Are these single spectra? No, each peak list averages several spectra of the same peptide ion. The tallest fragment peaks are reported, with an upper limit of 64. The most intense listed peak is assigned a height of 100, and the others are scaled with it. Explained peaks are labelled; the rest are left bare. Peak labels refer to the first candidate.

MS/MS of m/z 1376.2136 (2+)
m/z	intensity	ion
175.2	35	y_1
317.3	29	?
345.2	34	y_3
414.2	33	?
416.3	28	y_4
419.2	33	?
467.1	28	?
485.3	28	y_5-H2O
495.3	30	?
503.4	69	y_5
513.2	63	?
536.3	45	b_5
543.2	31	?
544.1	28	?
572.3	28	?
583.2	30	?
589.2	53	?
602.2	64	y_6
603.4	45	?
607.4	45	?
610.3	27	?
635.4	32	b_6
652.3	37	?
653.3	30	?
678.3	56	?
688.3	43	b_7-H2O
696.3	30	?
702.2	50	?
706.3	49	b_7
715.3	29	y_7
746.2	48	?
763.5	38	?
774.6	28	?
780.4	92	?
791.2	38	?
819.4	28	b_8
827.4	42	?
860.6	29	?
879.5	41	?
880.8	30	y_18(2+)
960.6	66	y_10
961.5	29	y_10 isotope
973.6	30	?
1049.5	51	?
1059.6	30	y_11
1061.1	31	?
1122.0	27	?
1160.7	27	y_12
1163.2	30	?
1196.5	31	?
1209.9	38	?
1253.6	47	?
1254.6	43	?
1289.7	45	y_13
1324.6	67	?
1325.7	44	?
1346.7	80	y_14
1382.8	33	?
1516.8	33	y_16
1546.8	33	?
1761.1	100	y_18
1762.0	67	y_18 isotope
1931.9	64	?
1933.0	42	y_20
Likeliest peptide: VGDYTVAIGN[Deamidated]PFGLGETVTSGIVSALGR (99%)
Monoisotopic mass: 2750.4127 Da; Cleavages seen: 17 of 27; From protein: Periplasmic serine endoprotease DegP (degP, P0C0V0); Location: 186-213

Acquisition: organism=Escherichia coli. The method of fragmentation was HCD. MS2 resolution: low (0.5 m/z tolerance).